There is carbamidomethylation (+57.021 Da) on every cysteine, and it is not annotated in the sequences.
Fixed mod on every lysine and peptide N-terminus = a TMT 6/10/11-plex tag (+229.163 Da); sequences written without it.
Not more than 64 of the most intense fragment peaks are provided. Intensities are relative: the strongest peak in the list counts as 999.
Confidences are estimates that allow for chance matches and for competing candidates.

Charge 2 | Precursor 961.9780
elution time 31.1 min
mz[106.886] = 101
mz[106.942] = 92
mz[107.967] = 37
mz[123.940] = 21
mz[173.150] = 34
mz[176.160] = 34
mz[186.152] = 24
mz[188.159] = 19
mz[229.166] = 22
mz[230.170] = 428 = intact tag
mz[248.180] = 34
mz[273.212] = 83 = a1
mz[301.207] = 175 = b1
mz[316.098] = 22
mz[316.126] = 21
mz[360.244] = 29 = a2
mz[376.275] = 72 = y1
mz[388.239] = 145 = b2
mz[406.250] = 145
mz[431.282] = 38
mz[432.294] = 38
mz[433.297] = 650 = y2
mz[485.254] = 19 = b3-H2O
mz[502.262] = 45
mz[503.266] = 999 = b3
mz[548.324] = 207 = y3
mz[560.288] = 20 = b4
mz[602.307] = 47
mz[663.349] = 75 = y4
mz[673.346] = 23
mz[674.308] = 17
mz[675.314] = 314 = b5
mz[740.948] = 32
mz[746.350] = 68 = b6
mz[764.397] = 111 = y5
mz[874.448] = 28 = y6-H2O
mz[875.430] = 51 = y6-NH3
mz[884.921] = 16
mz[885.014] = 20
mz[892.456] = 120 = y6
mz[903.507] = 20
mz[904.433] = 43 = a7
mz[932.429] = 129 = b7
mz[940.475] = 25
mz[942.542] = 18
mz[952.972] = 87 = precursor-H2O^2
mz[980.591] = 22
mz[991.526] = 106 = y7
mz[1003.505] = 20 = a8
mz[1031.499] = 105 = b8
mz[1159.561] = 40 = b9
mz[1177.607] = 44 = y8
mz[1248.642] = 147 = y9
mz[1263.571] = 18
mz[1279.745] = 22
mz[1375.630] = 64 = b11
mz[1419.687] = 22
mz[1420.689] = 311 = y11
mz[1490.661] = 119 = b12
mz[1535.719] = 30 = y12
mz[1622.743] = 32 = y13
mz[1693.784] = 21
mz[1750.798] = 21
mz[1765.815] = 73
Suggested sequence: ASN(+0.98)GDAWVQTDDGK (confidence 99%)
Mods: deamidation on N3
Elemental formula: C76[13C]8H129N19[15N]2O30
Calculated monoisotopic mass: 1921.9423 Da
Backbone bonds with an ion: 13 of 13
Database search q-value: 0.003

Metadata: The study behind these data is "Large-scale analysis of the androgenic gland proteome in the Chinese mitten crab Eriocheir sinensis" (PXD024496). Organism: Eriocheir sinensis. Recorded for this sample: material: androgenic gland. Protease: trypsin. Which instrument and fragmentation? Q Exactive HF and HCD.